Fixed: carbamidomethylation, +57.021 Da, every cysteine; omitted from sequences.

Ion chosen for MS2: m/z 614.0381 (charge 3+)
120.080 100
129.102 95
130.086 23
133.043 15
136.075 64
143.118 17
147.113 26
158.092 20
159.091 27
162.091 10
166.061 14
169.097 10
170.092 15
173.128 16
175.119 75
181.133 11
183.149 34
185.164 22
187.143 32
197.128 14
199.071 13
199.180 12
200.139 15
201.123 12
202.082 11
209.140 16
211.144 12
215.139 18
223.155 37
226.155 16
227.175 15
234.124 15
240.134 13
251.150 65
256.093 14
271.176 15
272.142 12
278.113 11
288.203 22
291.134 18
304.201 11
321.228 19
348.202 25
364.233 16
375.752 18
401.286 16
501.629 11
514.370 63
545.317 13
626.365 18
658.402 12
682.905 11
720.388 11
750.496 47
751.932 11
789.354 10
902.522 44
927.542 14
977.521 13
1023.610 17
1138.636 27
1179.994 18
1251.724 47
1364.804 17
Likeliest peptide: KPLHLLDCIHVLLIR
ID confidence: 99%
Mods: only the fixed ones
Molecular formula: C85H146N24O19S
Precursor mass error: +0.4 ppm
Explained intensity: 34%
Cleavages seen: 11 of 14
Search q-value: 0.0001
From protein: Nuclear pore complex protein Nup155 (NUP155, O75694)
Location: 1319-1333
Protein's organism: Homo sapiens
Neutral mass: 1839.092 Da
Residues the ladder does not order: K1-P2, L3-H4, H10-V11
Fragment matches: 175.12 y1+, 514.37 y4+, 750.50 y6+, 1251.72 y10+, 1138.64 y9+, 348.20 internal PLH, 288.20 y2+, 158.09 y1-NH3+, 321.23 b3-H2O+, 626.37 y10++, 375.75 y6++, 1023.61 y8+, 1364.80 y11+, 364.23 internal LHL, 226.16 b2+, 401.29 y3+, 133.04 imm. C(cam), 271.18 y2-NH3+, 977.52 b8+, 682.91 y11++

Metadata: The sample derives from Homo sapiens. Conditions of this sample: strain: OCI-AML5; material: cells. The protease used was trypsin. Spectra from Q Exactive HF, fragmentation method HCD.